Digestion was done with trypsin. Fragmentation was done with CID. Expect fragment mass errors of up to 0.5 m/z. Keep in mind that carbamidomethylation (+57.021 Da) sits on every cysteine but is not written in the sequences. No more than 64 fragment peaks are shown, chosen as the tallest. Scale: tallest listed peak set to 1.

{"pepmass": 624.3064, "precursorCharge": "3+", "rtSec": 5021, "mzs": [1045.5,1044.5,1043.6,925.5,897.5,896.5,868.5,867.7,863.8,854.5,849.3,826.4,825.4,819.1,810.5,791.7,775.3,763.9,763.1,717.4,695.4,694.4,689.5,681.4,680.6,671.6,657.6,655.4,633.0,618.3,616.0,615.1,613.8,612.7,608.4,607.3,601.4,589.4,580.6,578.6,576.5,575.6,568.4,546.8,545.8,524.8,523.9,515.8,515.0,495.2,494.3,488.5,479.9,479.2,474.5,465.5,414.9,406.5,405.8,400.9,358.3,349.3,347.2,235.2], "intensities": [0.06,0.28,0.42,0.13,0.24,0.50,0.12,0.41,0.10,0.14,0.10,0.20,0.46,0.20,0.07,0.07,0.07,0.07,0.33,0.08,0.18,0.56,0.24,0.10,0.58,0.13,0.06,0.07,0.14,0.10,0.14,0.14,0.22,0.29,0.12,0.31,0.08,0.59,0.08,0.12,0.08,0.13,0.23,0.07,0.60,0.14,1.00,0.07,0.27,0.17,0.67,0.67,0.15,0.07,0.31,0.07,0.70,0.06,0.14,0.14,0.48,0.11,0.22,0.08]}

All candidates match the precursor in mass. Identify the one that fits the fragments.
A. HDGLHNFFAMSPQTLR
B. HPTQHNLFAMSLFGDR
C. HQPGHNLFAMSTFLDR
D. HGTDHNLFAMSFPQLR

Answer B: HPTQHNLFAMSLFGDR.

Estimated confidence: 99%
Identified fragments: b2 = 235.2; y3 = 347.2; b6^2+ = 358.3; b7^2+ = 414.9; b8-18^2+ = 479.2; b8^2+ = 488.5; y4 = 494.3; y4 iso1 = 495.2; b9-18^2+ = 515.0; b9^2+ = 523.9; y10^2+ or y15^3+ = 578.6; b10^2+ = 589.4; b5 = 601.4; y5 = 607.3; y5 iso1 = 608.4; prec-18^3+ = 618.3; b11^2+ = 633.0; b12-18^2+ = 680.6; b12^2+ = 689.5; y6 = 694.4; y6 iso1 = 695.4; b13^2+ = 763.1; b14^2+ = 791.7; y14^2+ = 819.1; y7 = 825.4; y7 iso1 = 826.4; b15^2+ = 849.3; y15^2+ = 867.7; y8 = 896.5; y8 iso1 = 897.5; y9 = 1043.6; y9 iso1 = 1044.5